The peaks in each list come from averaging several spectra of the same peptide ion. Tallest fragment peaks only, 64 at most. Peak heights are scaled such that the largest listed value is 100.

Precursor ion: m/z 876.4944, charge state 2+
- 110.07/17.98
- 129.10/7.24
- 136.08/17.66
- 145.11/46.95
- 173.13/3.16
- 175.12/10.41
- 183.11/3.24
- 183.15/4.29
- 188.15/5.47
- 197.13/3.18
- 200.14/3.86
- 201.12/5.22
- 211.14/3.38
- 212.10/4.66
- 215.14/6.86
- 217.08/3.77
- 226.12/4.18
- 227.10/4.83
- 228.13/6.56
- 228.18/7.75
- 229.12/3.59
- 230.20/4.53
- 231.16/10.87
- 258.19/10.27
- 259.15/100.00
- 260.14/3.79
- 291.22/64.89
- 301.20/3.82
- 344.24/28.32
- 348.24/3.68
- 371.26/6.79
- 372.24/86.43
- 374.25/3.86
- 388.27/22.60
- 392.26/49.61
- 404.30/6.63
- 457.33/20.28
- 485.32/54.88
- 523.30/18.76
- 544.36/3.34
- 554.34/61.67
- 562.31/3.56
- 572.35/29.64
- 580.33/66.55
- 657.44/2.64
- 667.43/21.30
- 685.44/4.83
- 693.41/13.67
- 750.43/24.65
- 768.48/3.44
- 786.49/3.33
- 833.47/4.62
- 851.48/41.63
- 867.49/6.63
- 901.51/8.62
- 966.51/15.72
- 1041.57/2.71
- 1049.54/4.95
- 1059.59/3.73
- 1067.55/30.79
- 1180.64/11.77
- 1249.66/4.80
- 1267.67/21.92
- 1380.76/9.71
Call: (+144.10)-NILSITDTGIGMTK(+144.10)
Conf.: secure
Calculated monoisotopic mass: 1750.9743 Da | Explained intensity: 85% | Bond coverage: 13 of 13
Matched peaks: 145.11 tag ion; 173.13 internal-LS-CO; 183.11 internal-LS-H2O; 197.13 internal-IT-H2O; 201.12 internal-LS; 215.14 internal-IT; 217.08 internal-TD; 228.13 internal-GIG; 231.16 a1; 259.15 b1; 291.22 y1; 344.24 a2; 372.24 b2; 374.25 y2-H2O; 392.26 y2; 457.33 a3; 485.32 b3; 523.30 y3; 544.36 a4; 554.34 b4-H2O; 562.31 y4-H2O; 572.35 b4; 580.33 y4; 657.44 a5; 667.43 b5-H2O; 685.44 b5; 693.41 y5; 750.43 y6; 768.48 b6-H2O; 786.49 b6; 833.47 y7-H2O; 851.48 y7; 867.49 parent-H2O(2+); 901.51 b7; 966.51 y8; 1041.57 b9-H2O; 1049.54 y9-H2O; 1059.59 b9; 1067.55 y9; 1180.64 y10; 1249.66 y11-H2O; 1267.67 y11; 1380.76 y12

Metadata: The sample was taken from Plasmodium falciparum. Ions fragmented via HCD.